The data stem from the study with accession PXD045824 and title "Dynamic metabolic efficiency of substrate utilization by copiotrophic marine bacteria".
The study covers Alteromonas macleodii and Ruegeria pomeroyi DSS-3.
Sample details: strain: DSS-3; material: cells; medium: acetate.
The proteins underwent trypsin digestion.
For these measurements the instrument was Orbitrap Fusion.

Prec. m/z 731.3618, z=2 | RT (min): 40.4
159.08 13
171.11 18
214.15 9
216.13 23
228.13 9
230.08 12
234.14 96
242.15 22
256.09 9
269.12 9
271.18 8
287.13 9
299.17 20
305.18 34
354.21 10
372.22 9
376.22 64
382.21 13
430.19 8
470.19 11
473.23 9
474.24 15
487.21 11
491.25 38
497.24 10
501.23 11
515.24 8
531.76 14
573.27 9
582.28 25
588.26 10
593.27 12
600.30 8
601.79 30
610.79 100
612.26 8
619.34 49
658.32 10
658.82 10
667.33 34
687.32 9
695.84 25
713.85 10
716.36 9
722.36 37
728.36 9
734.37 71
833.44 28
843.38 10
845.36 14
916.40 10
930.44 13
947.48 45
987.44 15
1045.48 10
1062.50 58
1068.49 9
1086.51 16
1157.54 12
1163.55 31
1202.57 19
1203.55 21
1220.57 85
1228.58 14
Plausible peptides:
1) AGIGTDNVDKDAASK (prob. 0.99)
Formula: C59H100N18O25
Theoretical neutral mass: 1460.7107 Da
Precursor error: -1.1 ppm
Backbone bonds with an ion: 13 of 14
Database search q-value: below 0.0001
Species: Ruegeria pomeroyi
Precursor neutral mass: 1460.709 Da
Fragment matches:
159.08 13 internal GT
171.11 18 internal GI
214.15 9 a3
216.13 23 y2-H2O
228.13 9 internal GIG
230.08 12 internal DN
234.14 96 y2
242.15 22 b3
256.09 9 ?
269.12 9 ?
271.18 8 a4
287.13 9 ?
299.17 20 b4
305.18 34 y3
354.21 10 ?
372.22 9 ?
376.22 64 y4
382.21 13 b5-H2O
430.19 8 internal TDNV
470.19 11 ?
473.23 9 y5-H2O
474.24 15 y9 2+
487.21 11 ?
491.25 38 y5
497.24 10 b6-H2O
501.23 11 ?
515.24 8 b6
531.76 14 y10 2+
573.27 9 y11-H2O 2+
582.28 25 y11 2+
588.26 10 ?
593.27 12 ?
600.30 8 ?
601.79 30 y12-H2O 2+
610.79 100 y12 2+
612.26 8 b7-NH3
619.34 49 y6
658.32 10 y13-H2O 2+
658.82 10 y13-NH3 2+
667.33 34 y13 2+
687.32 9 ?
695.84 25 y14 2+
713.85 10 ?
716.36 9 y7-H2O
722.36 37 prec-H2O 2+
728.36 9 b8
734.37 71 y7
833.44 28 y8
843.38 10 b9
845.36 14 ?
916.40 10 ?
930.44 13 ?
947.48 45 y9
987.44 15 ?
1045.48 10 y10-NH3
1062.50 58 y10
1068.49 9 b11-H2O
1086.51 16 b11
1157.54 12 b12
1163.55 31 y11
1202.57 19 y12-H2O
1203.55 21 y12-NH3
1220.57 85 y12
1228.58 14 b13